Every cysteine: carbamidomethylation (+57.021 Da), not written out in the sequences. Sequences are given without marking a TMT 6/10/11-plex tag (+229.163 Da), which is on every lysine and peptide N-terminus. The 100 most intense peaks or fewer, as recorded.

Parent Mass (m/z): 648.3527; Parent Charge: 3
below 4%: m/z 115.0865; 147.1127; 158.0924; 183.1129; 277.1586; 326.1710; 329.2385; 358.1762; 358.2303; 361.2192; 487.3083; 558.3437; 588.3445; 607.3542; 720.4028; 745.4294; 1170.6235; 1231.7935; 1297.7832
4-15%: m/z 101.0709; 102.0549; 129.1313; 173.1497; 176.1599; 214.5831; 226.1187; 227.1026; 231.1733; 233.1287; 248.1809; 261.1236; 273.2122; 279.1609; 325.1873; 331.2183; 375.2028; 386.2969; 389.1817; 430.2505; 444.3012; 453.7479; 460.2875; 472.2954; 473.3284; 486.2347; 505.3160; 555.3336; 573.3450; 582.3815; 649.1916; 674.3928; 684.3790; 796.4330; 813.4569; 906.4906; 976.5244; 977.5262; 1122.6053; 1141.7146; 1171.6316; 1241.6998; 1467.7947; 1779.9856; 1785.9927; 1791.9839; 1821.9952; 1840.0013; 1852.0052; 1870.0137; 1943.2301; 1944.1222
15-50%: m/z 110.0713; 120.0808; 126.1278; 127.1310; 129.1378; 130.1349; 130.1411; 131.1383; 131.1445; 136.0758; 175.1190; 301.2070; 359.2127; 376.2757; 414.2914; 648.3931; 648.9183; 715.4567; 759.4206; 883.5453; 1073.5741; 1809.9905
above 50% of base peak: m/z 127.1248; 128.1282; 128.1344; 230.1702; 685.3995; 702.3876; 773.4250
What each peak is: y1+ +R at 175.1190; y3+ +SV at 361.2192; y4+ +V at 460.2875; y5+ +Q at 588.3445; y6+ +P at 685.3995; y7+ +Q at 813.4569; y8+ +Y at 976.5244; y9+ +P at 1073.5741; y10+ +P at 1170.6235; b1+ +E at 359.2127; b2+ +I at 472.2954; b3+ +T at 573.3450; b4+ +E at 702.3876; b5+ +A at 773.4250; y1-NH3+ at 158.0924; y7-NH3+ at 796.4330; b3-H2O+ at 555.3336; b4-H2O+ at 684.3790; a1+ at 331.2183; a2+ at 444.3012; a4+ at 674.3928; a5+ at 745.4294; int PQV at 325.1873; int PPY at 358.1762; int PYQ at 389.1817; int PPYQ at 486.2347; immonium Q at 101.0709; immonium E at 102.0549; immonium Y at 136.0758; intact tag at 230.1702; tag reporter at 126.1278; tag reporter at 127.1248; tag reporter at 127.1310; tag reporter at 128.1282; tag reporter at 128.1344; tag reporter at 129.1313; tag reporter at 129.1378; tag reporter at 130.1349; tag reporter at 130.1411; tag reporter at 131.1383; tag reporter at 131.1445; intact tag isotope at 231.1733
Peptide: EITEAPPYQPQVSVR, probability 99%
PTMs: only the fixed ones
Elemental formula: C84[13C]4H140N21[15N]O27
Monoisotopic mass: 1942.0363 Da
Precursor mass error: -0.0 ppm
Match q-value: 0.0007
Measured neutral mass: 1942.036 Da
Residues whose order the peaks leave open: S13-V14

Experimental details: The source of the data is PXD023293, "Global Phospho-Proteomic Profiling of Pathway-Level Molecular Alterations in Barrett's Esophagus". The material is from Homo sapiens. Proteolytic enzyme: trypsin. Acquisition was done on Q Exactive HF-X. Fragments with a clear isotope pattern were recalculated as singly charged ions.